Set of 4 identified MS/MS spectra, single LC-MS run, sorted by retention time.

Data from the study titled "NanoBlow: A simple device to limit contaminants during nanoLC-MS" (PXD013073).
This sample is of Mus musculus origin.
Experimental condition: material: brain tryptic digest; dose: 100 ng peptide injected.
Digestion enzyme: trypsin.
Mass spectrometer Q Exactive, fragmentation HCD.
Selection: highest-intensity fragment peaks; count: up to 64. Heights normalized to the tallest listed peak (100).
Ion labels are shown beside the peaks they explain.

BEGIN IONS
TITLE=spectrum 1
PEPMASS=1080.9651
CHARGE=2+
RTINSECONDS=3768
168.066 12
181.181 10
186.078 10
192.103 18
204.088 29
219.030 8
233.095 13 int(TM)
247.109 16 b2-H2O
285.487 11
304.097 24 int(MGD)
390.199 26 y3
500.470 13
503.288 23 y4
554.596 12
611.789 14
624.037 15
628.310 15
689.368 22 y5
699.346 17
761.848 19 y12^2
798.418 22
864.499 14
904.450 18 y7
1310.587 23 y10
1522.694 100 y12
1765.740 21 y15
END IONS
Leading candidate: YTMGDAPDYDQSQWLNEK (confidence 90%)

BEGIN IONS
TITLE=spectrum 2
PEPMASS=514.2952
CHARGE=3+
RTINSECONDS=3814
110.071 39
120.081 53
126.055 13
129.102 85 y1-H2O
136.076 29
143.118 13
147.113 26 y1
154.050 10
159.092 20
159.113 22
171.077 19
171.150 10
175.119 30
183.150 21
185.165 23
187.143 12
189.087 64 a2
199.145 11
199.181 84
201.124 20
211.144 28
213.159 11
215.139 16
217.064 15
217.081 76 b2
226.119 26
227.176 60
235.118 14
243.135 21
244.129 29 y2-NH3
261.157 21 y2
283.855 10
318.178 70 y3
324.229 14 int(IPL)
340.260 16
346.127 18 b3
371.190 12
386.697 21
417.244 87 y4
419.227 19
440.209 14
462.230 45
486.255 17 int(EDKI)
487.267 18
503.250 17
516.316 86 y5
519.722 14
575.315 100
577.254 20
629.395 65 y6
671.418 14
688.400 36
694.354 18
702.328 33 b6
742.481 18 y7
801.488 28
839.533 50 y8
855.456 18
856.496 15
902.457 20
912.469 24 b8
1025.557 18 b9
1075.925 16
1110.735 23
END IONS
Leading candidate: SEEDKIPLLVVGNK (confidence 99%)

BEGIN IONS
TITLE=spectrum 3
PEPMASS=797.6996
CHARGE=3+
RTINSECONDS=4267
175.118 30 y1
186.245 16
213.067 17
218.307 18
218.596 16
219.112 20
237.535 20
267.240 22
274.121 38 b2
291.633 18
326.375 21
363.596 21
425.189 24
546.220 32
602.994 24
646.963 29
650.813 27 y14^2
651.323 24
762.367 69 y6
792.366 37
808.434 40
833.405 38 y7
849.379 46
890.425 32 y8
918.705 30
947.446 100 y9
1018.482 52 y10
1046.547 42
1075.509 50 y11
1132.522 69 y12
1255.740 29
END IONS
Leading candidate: LC[Carbamidomethyl]FQDAGGGAGGPAGGAGGAGGTWWR (confidence 90%)

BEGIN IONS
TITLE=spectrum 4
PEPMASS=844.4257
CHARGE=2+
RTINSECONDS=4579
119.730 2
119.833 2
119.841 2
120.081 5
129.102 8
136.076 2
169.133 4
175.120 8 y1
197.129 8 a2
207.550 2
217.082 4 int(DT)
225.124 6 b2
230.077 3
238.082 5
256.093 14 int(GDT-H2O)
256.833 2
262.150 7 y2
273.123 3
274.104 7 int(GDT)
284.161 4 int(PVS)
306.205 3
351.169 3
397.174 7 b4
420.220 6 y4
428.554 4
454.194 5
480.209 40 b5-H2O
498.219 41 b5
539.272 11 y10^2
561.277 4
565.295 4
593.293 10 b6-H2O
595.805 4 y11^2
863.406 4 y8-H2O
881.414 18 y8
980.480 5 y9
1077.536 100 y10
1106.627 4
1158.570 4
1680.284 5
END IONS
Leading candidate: [Gln->pyro-Glu]-QIGDTLPVSC[Carbamidomethyl]TISASR (confidence 99%)